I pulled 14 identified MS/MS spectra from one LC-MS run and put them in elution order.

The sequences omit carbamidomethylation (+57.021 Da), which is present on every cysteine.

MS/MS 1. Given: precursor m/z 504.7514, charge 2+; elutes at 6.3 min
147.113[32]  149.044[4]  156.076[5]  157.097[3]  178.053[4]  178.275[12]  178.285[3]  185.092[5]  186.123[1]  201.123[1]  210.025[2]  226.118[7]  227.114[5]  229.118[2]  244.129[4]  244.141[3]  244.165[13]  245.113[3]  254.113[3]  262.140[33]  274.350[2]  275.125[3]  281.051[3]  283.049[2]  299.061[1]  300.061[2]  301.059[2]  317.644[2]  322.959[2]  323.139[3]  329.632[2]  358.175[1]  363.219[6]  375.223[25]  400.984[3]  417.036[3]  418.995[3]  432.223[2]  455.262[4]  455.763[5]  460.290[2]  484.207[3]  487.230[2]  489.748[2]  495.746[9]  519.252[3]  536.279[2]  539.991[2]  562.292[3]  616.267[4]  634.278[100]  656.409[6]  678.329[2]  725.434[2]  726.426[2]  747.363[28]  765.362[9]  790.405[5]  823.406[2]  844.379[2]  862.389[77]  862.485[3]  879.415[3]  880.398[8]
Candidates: {"SRSTSDLDK": 0.99}
Mods: none | Organism: Homo sapiens
Ion assignments: 634.28 -> b(6), 862.39 -> b(8), 262.14 -> y(2), 147.11 -> y(1), 747.36 -> b(7), 375.22 -> y(3), 495.75 -> precursor-H2O++, 765.36 -> y(7), 227.11 -> b(2)-NH3, 244.13 -> y(2)-H2O, 616.27 -> b(6)-H2O, 519.25 -> b(5), 244.14 -> b(2), 245.11 -> y(2)-NH3, 229.12 -> internal DL, 678.33 -> y(6), 317.64 -> b(6)++, 844.38 -> b(8)-H2O, 432.22 -> b(4), 201.12 -> internal DL-CO

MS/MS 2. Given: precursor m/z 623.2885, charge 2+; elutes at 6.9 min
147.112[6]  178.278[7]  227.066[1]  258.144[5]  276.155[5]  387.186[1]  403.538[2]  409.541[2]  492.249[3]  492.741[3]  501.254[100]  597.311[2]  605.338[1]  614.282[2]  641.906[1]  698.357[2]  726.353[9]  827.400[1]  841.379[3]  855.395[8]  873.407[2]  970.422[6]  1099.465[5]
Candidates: {"[+42.0106]-SDPRQSQEEK": 0.90}
Mods: acetylation on the N-terminus | Organism: Homo sapiens
Ion assignments: 501.25 -> y(8)++, 726.35 -> internal PRQSQE, 970.42 -> b(8), 147.11 -> y(1), 276.16 -> y(2), 258.14 -> y(2)-H2O, 1099.47 -> b(9), 492.25 -> y(8)-H2O++, 492.74 -> y(8)-NH3++, 841.38 -> b(7), 597.31 -> internal PRQSQ, 614.28 -> precursor-H2O++, 227.07 -> b(2)-H2O, 387.19 -> y(3)-H2O

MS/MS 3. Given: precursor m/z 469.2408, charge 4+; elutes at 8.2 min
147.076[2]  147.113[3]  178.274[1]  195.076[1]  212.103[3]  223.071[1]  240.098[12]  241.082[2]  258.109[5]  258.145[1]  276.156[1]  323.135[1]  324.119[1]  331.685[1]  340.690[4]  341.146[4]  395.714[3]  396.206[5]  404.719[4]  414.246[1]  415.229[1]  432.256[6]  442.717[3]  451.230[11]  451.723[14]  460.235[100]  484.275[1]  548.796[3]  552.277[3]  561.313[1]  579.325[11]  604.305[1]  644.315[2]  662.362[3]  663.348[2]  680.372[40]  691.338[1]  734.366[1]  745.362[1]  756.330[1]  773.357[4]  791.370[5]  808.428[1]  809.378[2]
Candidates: {"KTPDINSLWQSGDVWK": 0.90}
Mods: none | Organism: Homo sapiens
Ion assignments: 432.26 -> y(3), 147.11 -> y(1), 604.31 -> y(5), 691.34 -> y(6), 415.23 -> y(3)-NH3
Looks chimeric with: EQTFREK/2 at m/z 469.24, with 258.11 -> b(2), 276.16 -> y(2), 579.33 -> y(4), 680.37 -> y(5), 791.37 -> b(6), 808.43 -> y(6)

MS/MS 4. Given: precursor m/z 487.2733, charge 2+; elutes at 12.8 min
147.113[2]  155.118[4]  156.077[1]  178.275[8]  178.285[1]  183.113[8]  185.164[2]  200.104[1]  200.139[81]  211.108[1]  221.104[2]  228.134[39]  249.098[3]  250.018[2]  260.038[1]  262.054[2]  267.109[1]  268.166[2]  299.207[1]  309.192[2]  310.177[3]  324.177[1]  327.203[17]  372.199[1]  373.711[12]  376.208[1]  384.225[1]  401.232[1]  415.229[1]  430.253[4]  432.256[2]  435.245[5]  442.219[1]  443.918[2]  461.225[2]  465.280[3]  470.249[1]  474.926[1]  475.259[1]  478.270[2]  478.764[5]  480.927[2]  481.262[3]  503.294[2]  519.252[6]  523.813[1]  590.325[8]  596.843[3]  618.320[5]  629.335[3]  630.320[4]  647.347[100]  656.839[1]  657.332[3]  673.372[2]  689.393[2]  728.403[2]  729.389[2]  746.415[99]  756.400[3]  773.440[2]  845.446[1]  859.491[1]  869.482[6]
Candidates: {"NLVGSAREK": 0.99}
Mods: none | Organism: Homo sapiens
Ion assignments: 647.35 -> y(6), 746.42 -> y(7), 200.14 -> a(2), 228.13 -> b(2), 327.20 -> b(3), 373.71 -> y(7)++, 590.33 -> y(5), 478.76 -> precursor-NH3++, 430.25 -> y(8)++, 630.32 -> y(6)-NH3, 310.18 -> b(3)-NH3, 629.34 -> y(6)-H2O, 729.39 -> y(7)-NH3, 728.40 -> y(7)-H2O, 503.29 -> y(4), 147.11 -> y(1), 478.27 -> precursor-H2O++, 309.19 -> b(3)-H2O, 432.26 -> y(3), 299.21 -> a(3), 324.18 -> y(6)++, 859.49 -> y(8), 372.20 -> internal GSAR, 384.23 -> b(4), 211.11 -> b(2)-NH3, 415.23 -> y(3)-NH3

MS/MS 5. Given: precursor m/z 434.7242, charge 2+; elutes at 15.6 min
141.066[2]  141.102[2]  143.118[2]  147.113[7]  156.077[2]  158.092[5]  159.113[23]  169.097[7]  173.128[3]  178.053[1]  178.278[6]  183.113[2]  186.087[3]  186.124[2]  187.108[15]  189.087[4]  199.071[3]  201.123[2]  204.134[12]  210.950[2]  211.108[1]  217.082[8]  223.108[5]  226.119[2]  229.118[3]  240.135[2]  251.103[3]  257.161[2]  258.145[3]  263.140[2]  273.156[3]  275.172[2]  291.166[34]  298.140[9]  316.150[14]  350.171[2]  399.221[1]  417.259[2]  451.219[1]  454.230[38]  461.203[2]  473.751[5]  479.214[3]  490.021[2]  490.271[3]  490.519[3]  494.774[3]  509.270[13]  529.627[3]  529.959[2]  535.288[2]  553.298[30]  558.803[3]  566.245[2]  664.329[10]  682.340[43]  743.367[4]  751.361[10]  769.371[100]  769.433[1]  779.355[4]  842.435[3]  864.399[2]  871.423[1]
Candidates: {"VSEVYSGK": 0.99}
Mods: none | Organism: Homo sapiens
Ion assignments: 769.37 -> y(7), 682.34 -> y(6), 454.23 -> y(4), 291.17 -> y(3), 553.30 -> y(5), 159.11 -> a(2), 187.11 -> b(2), 316.15 -> b(3), 204.13 -> y(2), 751.36 -> y(7)-H2O, 664.33 -> y(6)-H2O, 298.14 -> b(3)-H2O, 217.08 -> internal SE, 147.11 -> y(1), 169.10 -> b(2)-H2O, 223.11 -> internal YS-CO, 189.09 -> internal SE-CO, 273.16 -> y(3)-H2O, 479.21 -> internal SEVY, 251.10 -> internal YS, 229.12 -> internal EV, 199.07 -> internal SE-H2O, 201.12 -> internal EV-CO, 186.12 -> y(2)-H2O, 263.14 -> internal VY, 350.17 -> internal VYS, 535.29 -> y(5)-H2O, 211.11 -> internal EV-H2O

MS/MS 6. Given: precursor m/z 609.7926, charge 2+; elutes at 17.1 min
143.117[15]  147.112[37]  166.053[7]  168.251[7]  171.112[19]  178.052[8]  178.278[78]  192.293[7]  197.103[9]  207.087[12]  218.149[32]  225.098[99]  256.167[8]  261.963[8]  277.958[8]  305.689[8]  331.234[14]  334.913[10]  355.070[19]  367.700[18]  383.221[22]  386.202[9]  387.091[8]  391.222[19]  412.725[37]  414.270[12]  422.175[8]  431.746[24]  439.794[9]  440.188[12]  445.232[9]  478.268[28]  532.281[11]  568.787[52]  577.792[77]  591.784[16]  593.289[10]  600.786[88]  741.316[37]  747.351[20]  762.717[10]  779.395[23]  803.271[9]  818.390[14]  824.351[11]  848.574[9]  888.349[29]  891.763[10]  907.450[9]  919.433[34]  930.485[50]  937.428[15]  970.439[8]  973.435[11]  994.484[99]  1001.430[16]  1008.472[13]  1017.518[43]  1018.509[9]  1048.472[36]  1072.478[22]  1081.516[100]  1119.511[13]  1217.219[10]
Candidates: {"HSSQSVDM[+15.9949]LAK": 0.99}
Mods: oxidation on M8 | Organism: Homo sapiens
Ion assignments: 1081.52 -> y(10), 225.10 -> b(2), 994.48 -> y(9), 600.79 -> precursor-H2O++, 577.79 -> precursor-CH4SO++, 930.49 -> y(9)-CH4SO, 1017.52 -> y(10)-CH4SO, 741.32 -> b(7), 147.11 -> y(1), 218.15 -> y(2), 888.35 -> b(8), 478.27 -> y(4), 779.40 -> y(7), 1072.48 -> b(10), 1001.43 -> b(9), 937.43 -> b(9)-CH4SO, 331.23 -> y(3), 1008.47 -> b(10)-CH4SO, 207.09 -> b(2)-H2O, 440.19 -> b(4), 414.27 -> y(4)-CH4SO, 973.44 -> a(9), 824.35 -> b(8)-CH4SO, 593.29 -> y(5), 907.45 -> y(8), 197.10 -> a(2), 422.18 -> b(4)-H2O

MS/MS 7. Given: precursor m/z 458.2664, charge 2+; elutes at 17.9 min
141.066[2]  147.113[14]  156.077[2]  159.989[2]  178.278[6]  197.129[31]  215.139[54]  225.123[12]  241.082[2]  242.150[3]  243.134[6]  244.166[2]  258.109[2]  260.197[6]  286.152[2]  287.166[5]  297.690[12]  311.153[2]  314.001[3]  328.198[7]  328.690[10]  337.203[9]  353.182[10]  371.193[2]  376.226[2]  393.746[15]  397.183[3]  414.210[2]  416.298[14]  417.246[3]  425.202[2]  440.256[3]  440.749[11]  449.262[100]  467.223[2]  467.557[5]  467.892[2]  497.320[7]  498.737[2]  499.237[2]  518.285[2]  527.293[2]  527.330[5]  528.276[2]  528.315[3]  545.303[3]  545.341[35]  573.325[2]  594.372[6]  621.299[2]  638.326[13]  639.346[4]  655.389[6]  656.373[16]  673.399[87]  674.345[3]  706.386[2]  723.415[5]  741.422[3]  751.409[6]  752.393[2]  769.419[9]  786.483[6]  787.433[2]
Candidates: {"ELQERLK": 0.95}
Mods: none
Ion assignments: 449.26 -> precursor-H2O++, 673.40 -> y(5), 215.14 -> a(2), 545.34 -> y(4), 656.37 -> y(5)-NH3, 393.75 -> y(6)++, 147.11 -> y(1), 416.30 -> y(3), 638.33 -> b(5)-H2O, 225.12 -> b(2)-H2O, 353.18 -> b(3)-H2O, 328.69 -> y(5)-NH3++, 769.42 -> b(6), 337.20 -> y(5)++, 328.20 -> y(5)-H2O++, 243.13 -> b(2), 260.20 -> y(2), 655.39 -> y(5)-H2O, 751.41 -> b(6)-H2O, 786.48 -> y(6), 527.33 -> y(4)-H2O, 242.15 -> internal LQ, 528.32 -> y(4)-NH3, 741.42 -> a(6), 258.11 -> internal QE, 371.19 -> b(3), 414.21 -> internal QER, 286.15 -> internal ER, 527.29 -> internal LQER, 752.39 -> b(6)-NH3

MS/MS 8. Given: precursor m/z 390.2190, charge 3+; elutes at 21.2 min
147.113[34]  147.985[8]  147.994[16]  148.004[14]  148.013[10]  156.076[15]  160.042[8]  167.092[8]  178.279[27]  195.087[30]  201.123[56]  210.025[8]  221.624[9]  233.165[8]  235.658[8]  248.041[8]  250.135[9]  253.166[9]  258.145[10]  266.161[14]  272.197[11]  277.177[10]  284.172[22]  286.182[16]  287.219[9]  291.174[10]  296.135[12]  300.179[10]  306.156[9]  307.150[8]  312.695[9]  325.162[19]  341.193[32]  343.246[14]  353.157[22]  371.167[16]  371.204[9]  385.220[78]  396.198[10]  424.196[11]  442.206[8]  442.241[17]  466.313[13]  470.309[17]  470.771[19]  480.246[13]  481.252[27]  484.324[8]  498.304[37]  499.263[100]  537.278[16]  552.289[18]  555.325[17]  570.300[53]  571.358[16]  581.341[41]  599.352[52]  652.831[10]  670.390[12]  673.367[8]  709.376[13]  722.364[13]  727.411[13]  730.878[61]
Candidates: {"DLRLTAGTGHK": 0.99}
Mods: none
Ion assignments: 499.26 -> y(5), 385.22 -> b(3), 201.12 -> a(2), 570.30 -> y(6), 599.35 -> b(5), 581.34 -> b(5)-H2O, 498.30 -> b(4), 147.11 -> y(1), 341.19 -> y(3), 195.09 -> internal GH, 481.25 -> y(5)-H2O, 284.17 -> y(2), 353.16 -> internal GTGH, 470.77 -> y(9)++, 552.29 -> y(6)-H2O, 470.31 -> a(4), 442.24 -> y(4), 571.36 -> a(5), 266.16 -> y(2)-H2O, 727.41 -> b(7), 670.39 -> b(6), 296.14 -> internal TGH, 291.17 -> b(5)-H2O++, 300.18 -> b(5)++, 250.14 -> y(5)++, 221.62 -> y(4)++, 484.32 -> internal LRLT, 167.09 -> internal GH-CO

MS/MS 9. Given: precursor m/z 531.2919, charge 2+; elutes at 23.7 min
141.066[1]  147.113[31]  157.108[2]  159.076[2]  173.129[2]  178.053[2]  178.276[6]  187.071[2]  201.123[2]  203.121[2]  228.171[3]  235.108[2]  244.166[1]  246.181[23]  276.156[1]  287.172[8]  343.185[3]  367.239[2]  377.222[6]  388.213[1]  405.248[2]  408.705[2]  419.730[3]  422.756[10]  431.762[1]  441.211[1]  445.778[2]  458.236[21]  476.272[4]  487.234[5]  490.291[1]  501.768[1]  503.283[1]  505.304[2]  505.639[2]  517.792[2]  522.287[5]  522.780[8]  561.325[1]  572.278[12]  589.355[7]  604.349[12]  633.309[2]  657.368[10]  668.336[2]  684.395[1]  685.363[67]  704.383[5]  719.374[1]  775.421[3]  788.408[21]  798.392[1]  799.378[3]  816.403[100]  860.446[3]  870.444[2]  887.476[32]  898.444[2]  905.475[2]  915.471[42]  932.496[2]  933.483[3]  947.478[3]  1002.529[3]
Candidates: {"RSVDGGLMVK": 0.99}
Mods: none
Ion assignments: 816.40 -> b(8), 685.36 -> b(7), 915.47 -> b(9), 887.48 -> a(9), 147.11 -> y(1), 246.18 -> y(2), 458.24 -> b(4), 788.41 -> a(8), 572.28 -> b(6), 604.35 -> y(6), 657.37 -> a(7), 522.78 -> precursor-NH3++, 377.22 -> y(3), 522.29 -> precursor-H2O++, 799.38 -> b(8)-NH3, 228.17 -> y(2)-H2O, 343.19 -> b(7)++, 905.48 -> y(9), 668.34 -> b(7)-NH3, 898.44 -> b(9)-NH3, 408.71 -> b(8)++, 441.21 -> b(4)-NH3, 719.37 -> y(7), 798.39 -> b(8)-H2O

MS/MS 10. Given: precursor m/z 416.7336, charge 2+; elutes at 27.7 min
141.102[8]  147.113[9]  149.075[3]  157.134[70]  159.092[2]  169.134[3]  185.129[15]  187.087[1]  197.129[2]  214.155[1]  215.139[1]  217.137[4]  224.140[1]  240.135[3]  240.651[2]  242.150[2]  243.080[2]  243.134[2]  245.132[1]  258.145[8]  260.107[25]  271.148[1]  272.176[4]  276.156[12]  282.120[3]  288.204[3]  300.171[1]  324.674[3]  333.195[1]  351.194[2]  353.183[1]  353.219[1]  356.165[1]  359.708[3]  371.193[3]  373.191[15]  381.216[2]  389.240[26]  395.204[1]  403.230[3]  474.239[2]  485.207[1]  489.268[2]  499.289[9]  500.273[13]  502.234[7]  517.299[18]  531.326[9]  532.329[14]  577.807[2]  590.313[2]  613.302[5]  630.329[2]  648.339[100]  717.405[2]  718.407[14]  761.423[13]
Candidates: {"ALMQLEK": 0.99}
Mods: none
Ion assignments: 648.34 -> y(5), 157.13 -> a(2), 389.24 -> y(3), 260.11 -> internal MQ, 517.30 -> y(4), 373.19 -> internal LMQ, 185.13 -> b(2), 761.42 -> y(6), 500.27 -> y(4)-NH3, 276.16 -> y(2), 147.11 -> y(1), 499.29 -> y(4)-H2O, 258.15 -> y(2)-H2O, 502.23 -> internal MQLE, 217.14 -> internal LM-CO, 371.19 -> internal QLE, 324.67 -> y(5)++, 381.22 -> y(6)++, 243.13 -> internal LE, 242.15 -> internal QL, 630.33 -> y(5)-H2O, 215.14 -> internal LE-CO, 353.18 -> internal QLE-H2O, 245.13 -> internal LM, 214.16 -> internal QL-CO

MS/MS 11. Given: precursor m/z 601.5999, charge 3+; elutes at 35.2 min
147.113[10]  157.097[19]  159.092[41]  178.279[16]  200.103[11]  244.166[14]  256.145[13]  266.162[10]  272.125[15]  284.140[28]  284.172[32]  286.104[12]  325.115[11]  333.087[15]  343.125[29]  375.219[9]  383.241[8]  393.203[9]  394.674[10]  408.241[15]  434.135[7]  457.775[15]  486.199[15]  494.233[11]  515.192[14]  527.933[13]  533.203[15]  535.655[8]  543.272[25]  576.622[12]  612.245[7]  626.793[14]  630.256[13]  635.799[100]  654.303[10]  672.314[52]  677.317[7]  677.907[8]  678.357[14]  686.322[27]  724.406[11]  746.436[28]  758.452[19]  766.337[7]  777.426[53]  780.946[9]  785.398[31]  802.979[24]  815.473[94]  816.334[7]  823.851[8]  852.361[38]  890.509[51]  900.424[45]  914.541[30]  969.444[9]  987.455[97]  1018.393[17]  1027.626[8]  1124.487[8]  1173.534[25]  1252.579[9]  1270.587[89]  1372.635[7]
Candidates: {"VGDCTPWSDIECVHK": 0.99}
Mods: only the fixed ones | Organism: Homo sapiens
Ion assignments: 635.80 -> y(10)++, 987.46 -> y(8), 1270.59 -> y(10), 672.31 -> y(5), 900.42 -> y(7), 159.09 -> imm(W), 852.36 -> y(14)++, 284.17 -> y(2), 785.40 -> y(6), 284.14 -> internal PW, 686.32 -> y(11)++, 543.27 -> y(4), 1173.53 -> y(9), 157.10 -> b(2), 1018.39 -> b(9), 333.09 -> internal GDC, 272.13 -> b(3), 533.20 -> b(5), 486.20 -> internal PWSD, 515.19 -> b(5)-H2O, 626.79 -> y(10)-H2O++, 256.15 -> internal PW-CO, 630.26 -> b(6), 494.23 -> y(8)++, 654.30 -> y(5)-H2O, 147.11 -> y(1), 266.16 -> y(2)-H2O, 393.20 -> y(6)++, 1252.58 -> y(10)-H2O, 969.44 -> y(8)-H2O, 383.24 -> y(3), 823.85 -> y(13)++, 677.32 -> y(11)-H2O++, 816.33 -> b(7), 434.14 -> internal GDCT, 766.34 -> y(12)++, 612.25 -> b(6)-H2O
Looks chimeric with: AQIHDLVLVGGSTRIPK/3 at m/z 602.02, with 200.10 -> b(2), 244.17 -> y(2), 678.36 -> b(6), 758.45 -> y(7), 777.43 -> b(7), 815.47 -> y(8), 890.51 -> b(8), 914.54 -> y(9), 1027.63 -> y(10)

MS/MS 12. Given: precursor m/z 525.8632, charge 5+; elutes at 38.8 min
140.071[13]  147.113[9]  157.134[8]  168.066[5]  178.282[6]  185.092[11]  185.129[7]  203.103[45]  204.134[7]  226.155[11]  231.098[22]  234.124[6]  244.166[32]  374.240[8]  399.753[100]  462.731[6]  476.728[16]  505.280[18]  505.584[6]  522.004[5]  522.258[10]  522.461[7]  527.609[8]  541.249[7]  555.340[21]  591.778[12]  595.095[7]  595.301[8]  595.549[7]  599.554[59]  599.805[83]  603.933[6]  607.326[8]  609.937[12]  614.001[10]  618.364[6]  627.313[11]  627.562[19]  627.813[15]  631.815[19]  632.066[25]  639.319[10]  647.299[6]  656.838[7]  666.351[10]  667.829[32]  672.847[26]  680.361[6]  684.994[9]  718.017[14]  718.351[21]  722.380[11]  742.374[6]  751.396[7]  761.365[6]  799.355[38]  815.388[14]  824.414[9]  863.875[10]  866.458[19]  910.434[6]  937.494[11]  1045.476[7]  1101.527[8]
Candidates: {"TESEAREIEHVMYHDWRLVPK": 0.90}
Mods: none | Organism: Homo sapiens
Ion assignments: 399.75 -> y(6)++, 203.10 -> a(2), 244.17 -> y(2), 672.85 -> y(10)++, 231.10 -> b(2), 555.34 -> internal WRLV, 609.94 -> b(15)+++, 591.78 -> b(10)++, 722.38 -> y(11)++, 226.16 -> y(2)-H2O, 522.26 -> precursor-H2O^5, 147.11 -> y(1), 607.33 -> y(9)++, 527.61 -> y(12)+++, 1045.48 -> b(9), 522.46 -> precursor-NH3^5

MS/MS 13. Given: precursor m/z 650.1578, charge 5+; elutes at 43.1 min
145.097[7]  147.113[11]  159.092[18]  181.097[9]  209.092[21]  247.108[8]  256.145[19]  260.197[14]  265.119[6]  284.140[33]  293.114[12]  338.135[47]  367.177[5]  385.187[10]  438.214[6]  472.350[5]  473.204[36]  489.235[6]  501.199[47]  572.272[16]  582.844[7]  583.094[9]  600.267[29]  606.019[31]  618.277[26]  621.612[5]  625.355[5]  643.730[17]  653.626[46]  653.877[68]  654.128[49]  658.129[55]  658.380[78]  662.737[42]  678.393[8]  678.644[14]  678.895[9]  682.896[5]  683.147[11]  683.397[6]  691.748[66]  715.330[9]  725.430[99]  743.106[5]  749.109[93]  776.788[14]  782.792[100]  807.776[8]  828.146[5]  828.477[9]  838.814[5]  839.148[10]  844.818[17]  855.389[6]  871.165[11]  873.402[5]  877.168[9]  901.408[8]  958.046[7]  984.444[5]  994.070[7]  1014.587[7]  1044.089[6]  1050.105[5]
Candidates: {"EPEYVPWTATSGPGGIRTVIIRQHEIVLK": 0.90}
Mods: none | Organism: Homo sapiens
Ion assignments: 782.79 -> y(22)+++, 725.43 -> y(20)+++, 749.11 -> y(21)+++, 691.75 -> y(19)+++, 338.14 -> b(3)-H2O, 501.20 -> b(4)-H2O, 662.74 -> y(18)+++, 284.14 -> internal PW, 600.27 -> b(5)-H2O, 618.28 -> b(5), 209.09 -> b(2)-H2O, 256.15 -> internal PW-CO, 159.09 -> imm(W), 643.73 -> y(17)+++, 844.82 -> y(23)+++, 260.20 -> y(2), 293.11 -> internal EY, 147.11 -> y(1), 385.19 -> internal PWT, 877.17 -> y(24)+++, 715.33 -> b(6), 901.41 -> b(7), 265.12 -> internal EY-CO, 489.24 -> internal PEYV, 984.44 -> b(8)-H2O, 367.18 -> internal PWT-H2O, 472.35 -> y(4)

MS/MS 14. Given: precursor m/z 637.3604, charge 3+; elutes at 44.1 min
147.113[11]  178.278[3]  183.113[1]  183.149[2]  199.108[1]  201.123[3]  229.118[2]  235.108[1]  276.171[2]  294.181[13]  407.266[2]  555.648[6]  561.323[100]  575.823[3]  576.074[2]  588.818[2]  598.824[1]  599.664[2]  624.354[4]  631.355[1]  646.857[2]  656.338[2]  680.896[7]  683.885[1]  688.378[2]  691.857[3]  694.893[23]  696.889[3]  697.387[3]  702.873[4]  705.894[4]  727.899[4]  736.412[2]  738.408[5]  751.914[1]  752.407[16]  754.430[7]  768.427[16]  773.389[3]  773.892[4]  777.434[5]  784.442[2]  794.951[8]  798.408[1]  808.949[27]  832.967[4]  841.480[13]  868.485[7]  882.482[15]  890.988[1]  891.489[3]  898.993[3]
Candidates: {"LDPITGRSRGFGFVLFK": 0.90}
Mods: none
Ion assignments: 561.32 -> y(15)+++, 808.95 -> b(15)++, 752.41 -> b(14)++, 882.48 -> b(16)++, 294.18 -> y(2), 841.48 -> y(15)++, 147.11 -> y(1), 702.87 -> b(13)++, 727.90 -> y(13)-NH3++, 832.97 -> y(15)-NH3++, 898.99 -> y(16)++, 201.12 -> a(2), 276.17 -> y(2)-H2O, 229.12 -> b(2), 407.27 -> y(3), 736.41 -> y(13)++, 599.66 -> y(16)+++, 784.44 -> y(14)-NH3++, 631.36 -> precursor-H2O+++

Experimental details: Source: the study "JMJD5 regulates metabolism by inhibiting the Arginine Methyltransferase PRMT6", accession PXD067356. The study's record names Homo sapiens and Mus musculus. The study asks how the dioxygenase JMJD5 acts on its targets and identifies arginine hydroxylation of ISY1, which then inhibits PRMT6. These runs analyse ISY1 in the presence of wild-type or catalytically dead JMJD5, in triplicate, presumably to detect the JMJD5-dependent hydroxylation. Conditions of this sample: genotype: JMJD5 catalytically dead mutant. Enzyme: trypsin. Fragmentation by HCD; spectra measured on Orbitrap Fusion Lumos.